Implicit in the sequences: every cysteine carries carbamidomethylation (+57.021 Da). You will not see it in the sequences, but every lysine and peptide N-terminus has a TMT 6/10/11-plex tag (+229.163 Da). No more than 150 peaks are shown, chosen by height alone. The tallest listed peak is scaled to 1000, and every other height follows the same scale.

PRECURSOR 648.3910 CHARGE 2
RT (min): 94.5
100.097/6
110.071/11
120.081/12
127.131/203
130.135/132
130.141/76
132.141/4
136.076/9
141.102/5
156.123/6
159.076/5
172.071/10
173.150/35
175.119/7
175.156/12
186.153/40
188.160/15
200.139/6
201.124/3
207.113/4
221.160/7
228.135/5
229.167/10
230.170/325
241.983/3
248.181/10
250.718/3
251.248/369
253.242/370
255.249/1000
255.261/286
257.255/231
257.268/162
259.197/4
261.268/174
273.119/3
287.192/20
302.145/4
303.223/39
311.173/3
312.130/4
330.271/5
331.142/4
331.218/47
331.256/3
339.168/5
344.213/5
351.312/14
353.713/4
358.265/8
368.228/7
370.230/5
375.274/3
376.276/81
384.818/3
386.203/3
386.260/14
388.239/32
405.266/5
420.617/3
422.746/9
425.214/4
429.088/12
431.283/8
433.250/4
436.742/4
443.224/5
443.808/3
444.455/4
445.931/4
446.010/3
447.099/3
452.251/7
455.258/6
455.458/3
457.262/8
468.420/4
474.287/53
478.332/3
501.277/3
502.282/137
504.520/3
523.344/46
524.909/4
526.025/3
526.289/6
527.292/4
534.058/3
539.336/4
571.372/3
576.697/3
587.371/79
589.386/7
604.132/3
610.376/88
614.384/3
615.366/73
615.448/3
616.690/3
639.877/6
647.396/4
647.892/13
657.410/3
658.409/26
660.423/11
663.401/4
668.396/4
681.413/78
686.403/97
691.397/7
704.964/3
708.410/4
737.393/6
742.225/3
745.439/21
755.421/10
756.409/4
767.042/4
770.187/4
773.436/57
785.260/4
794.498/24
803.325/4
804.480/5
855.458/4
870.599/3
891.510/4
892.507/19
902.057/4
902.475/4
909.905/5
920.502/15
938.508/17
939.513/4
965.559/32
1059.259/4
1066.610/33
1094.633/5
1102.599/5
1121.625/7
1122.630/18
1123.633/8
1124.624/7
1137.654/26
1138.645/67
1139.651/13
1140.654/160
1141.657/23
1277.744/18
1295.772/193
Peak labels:
* 376.276 = y1 +K
* 523.344 = y2 +F
* 610.376 = y3 +S
* 681.413 = y4 +A
* 794.498 = y5 +L
* 965.559 = y7 +GN
* 331.218 = b1 +T
* 388.239 = b2 +G
* 502.282 = b3 +N
* 615.366 = b4 +L
* 686.403 = b5 +A
* 773.436 = b6 +S
* 920.502 = b7 +F
* 358.265 = y1-18
* 663.401 = y4-18
* 891.510 = y6-17
* 370.230 = b2-18
* 668.396 = b5-18
* 755.421 = b6-18
* 756.409 = b6-17
* 303.223 = a1
* 474.287 = a3
* 587.371 = a4
* 658.409 = a5
* 745.439 = a6
* 892.507 = a7
* 639.877 = precursor-17^2+
* 1295.772 = precursor
* 120.081 = immonium F
* 230.170 = cleaved tag
* 127.131 = reporter ion
* 130.135 = reporter ion
* 130.141 = reporter ion
Likeliest peptide: TGNLASFK
ID confidence: almost certain, 99%
Not ruled out: none
Modified residues: only the fixed ones
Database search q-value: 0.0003
Taxon: Cyprinodon variegatus

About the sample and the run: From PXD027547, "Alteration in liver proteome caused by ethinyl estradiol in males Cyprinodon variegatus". Derived from Cyprinodon variegatus. Sample details: run type: fraction series; material: liver; sex: male; TMT mix: 5 ethinyl estradiol 100 ng/L pools and 5 solvent control (DMSO) pools; time: 7 days exposure. Digestion enzyme: trypsin. For these measurements the instrument was LTQ Orbitrap Elite.